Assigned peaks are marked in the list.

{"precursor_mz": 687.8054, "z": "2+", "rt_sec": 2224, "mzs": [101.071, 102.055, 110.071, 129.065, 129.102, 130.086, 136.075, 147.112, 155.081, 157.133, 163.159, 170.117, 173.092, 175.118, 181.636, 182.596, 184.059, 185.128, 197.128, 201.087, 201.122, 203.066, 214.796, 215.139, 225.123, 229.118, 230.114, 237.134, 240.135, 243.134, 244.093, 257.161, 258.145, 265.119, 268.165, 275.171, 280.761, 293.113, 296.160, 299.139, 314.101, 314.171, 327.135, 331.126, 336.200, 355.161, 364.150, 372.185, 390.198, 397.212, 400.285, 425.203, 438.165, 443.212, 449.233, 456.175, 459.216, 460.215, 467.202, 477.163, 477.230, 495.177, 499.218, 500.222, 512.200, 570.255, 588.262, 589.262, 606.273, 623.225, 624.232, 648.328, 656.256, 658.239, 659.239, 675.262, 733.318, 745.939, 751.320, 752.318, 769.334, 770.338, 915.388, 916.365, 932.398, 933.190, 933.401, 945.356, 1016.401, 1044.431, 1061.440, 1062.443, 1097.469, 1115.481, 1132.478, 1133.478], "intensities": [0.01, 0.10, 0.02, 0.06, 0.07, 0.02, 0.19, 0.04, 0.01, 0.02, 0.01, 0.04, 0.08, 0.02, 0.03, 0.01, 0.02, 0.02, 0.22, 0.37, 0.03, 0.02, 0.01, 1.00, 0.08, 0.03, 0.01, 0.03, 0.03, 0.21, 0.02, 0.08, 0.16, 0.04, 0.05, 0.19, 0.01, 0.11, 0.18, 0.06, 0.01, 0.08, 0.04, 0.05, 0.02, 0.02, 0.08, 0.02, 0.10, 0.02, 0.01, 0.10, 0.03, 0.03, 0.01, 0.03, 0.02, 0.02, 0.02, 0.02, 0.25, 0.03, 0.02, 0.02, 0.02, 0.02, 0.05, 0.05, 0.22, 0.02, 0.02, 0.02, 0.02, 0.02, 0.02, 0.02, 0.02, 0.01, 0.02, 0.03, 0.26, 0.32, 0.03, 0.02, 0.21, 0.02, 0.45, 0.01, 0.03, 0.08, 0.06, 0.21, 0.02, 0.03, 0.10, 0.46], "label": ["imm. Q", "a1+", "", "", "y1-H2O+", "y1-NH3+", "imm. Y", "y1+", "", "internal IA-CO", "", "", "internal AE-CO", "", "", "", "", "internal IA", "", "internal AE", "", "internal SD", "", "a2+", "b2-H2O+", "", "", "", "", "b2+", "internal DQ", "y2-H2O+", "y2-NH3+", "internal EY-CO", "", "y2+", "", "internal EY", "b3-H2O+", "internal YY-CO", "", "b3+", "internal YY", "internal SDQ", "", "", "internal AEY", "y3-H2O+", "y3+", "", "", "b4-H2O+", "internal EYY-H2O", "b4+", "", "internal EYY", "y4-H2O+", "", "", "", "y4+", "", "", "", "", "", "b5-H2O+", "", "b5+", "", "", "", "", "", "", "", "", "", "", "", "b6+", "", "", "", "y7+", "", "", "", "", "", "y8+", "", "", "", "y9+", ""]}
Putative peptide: EIAEYYESDQK (99%)
Mods: none | Molecular formula: C60H87N13O24 | Monoisotopic mass: 1373.5987 Da | Precursor mass error: -1.8 ppm | Cleavages seen: 9 of 10 | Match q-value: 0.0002 | Measured neutral mass: 1373.596 Da | Residues whose order the peaks leave open: E1-I2

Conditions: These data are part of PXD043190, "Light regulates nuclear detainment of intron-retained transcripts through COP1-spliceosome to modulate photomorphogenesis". This sample is of Arabidopsis thaliana origin. Recorded for this sample: genotype: DCS3 overexpression (HA tag); treatment: immunoprecipitation bait DCS3 (HA tag). Peptides were generated by digestion with trypsin. Acquisition: HCD on Orbitrap Fusion.